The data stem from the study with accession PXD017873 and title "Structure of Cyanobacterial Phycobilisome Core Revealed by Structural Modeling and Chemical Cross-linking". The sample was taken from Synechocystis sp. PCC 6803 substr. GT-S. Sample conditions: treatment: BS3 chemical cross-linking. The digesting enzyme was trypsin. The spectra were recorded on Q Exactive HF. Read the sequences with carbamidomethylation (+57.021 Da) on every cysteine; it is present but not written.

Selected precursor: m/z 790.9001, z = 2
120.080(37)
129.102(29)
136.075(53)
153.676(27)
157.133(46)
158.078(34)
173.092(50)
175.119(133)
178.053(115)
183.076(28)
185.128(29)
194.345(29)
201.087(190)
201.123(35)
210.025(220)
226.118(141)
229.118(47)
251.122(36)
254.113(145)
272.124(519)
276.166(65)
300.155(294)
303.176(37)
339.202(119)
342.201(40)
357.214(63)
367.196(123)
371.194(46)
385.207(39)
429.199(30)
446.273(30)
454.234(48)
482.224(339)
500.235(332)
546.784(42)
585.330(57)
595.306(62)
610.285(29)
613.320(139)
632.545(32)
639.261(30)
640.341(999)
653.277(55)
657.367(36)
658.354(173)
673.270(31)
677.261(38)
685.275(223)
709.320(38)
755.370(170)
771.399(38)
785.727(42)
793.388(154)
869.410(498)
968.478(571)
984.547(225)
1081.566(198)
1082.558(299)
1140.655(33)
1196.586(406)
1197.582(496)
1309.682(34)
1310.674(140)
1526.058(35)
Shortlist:
#1 EAALDIVNDPN(-nh3)GITR: likely, 75%
Peak labels:
640.341: y6
968.478: y9
272.124: b3
869.410: y8
1197.582: y11 M+1
1196.586: y11
482.224: b5-H2O
500.235: b5
300.155: ALD internal
1081.566: y10
201.087: b2
755.370: y7
254.113: b3-H2O
613.320: b6
175.119: y1
367.196: b4-H2O
276.166: y2
357.214: a4
595.306: b6-H2O
173.092: a2
229.118: LD internal
371.194: AALD internal
157.133: AL-CO internal
342.201: LDI internal
385.207: b4
201.123: LD-CO internal
1309.682: y12
446.273: y4
185.128: AL internal
183.076: b2-H2O